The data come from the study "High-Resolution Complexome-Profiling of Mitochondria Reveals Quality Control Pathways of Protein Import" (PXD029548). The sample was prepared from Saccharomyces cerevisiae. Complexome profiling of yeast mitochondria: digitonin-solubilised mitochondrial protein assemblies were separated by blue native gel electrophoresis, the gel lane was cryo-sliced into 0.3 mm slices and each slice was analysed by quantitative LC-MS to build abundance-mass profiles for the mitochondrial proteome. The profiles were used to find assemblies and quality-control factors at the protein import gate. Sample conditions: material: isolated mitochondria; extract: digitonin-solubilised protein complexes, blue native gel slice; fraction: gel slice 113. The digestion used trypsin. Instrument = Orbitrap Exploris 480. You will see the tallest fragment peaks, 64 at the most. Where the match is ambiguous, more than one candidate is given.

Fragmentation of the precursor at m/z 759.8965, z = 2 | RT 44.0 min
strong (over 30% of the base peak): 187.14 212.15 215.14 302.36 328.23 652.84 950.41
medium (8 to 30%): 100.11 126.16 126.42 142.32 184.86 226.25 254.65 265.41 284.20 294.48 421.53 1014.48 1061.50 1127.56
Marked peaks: y8 950.41 | y11(2+) +LIQ 652.84 | b2 +TI 215.14 | b3 +L 328.23 | y9-CH4SO 1014.48 | y10-CH4SO 1127.56 | a2 187.14
Matches:
1. TILIQTHEM[+15.9949]TTSK (prob. 0.90)
Modifications: oxidation on M9
Molecular formula: C64H111N17O23S
Monoisotopic mass: 1517.7759 Da
Error: +1.6 ppm
Intensity explained: 48%
Backbone bonds with an ion: 3 of 12
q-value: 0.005
Protein match: Altered inheritance of mitochondria protein 24, mitochondrial (AIM24, P47127)
Order taken from the database: T1-I2, I4-Q5, T6-K13